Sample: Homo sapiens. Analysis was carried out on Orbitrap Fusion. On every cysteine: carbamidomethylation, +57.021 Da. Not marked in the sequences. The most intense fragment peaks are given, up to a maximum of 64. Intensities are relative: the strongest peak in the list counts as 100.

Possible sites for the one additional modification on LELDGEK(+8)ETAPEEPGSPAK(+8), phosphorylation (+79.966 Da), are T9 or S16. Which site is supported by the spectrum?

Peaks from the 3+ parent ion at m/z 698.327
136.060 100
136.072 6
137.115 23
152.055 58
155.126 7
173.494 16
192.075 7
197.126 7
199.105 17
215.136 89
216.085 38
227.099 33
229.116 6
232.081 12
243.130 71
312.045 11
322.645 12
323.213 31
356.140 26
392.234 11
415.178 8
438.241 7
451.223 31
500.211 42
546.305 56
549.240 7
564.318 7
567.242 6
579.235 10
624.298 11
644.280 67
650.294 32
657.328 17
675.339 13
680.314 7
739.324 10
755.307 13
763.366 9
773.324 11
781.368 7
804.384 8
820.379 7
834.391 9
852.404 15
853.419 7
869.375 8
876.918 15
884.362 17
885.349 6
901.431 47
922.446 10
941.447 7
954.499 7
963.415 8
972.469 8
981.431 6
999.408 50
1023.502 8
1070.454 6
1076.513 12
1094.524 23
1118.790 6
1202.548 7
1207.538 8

The modification sits at S16, so the peptide is LELDGEK(+8)ETAPEEPGS(ph)PAK(+8). S16 accounts for y9++ at 500.211, y6 at 644.280 and y9 at 999.408, which T9 cannot do.

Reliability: 99%
Matched peaks: y1-H2O (137.115); y1 (155.126); int. PE-CO (199.105); a2 (215.136); int. PE (227.099); int. LD (229.116); b2 (243.130); y6++ (322.645); y3 (323.213); int. PEE (356.140); y4-H3PO4 (392.234); int. ELDG (415.178); int. K(+8)ETA (438.241); y9-H3PO4++ (451.223); y9++ (500.211); y6-H3PO4 (546.305); y6 (644.280); y7-H3PO4 (675.339); y7-H2O (755.307); y7 (773.324); y8-H3PO4 (804.384); y16-H3PO4++ (820.379); y16++ (869.375); y17-H3PO4++ (876.918); y8-H2O (884.362); y8-NH3 (885.349); y9-H3PO4 (901.431); b8 (922.446); y18-H3PO4++ (941.447); y10-H3PO4 (972.469); y9 (999.408); b9 (1023.502); y10 (1070.454); b10-H2O (1076.513); b10 (1094.524); y12-H3PO4 (1202.548)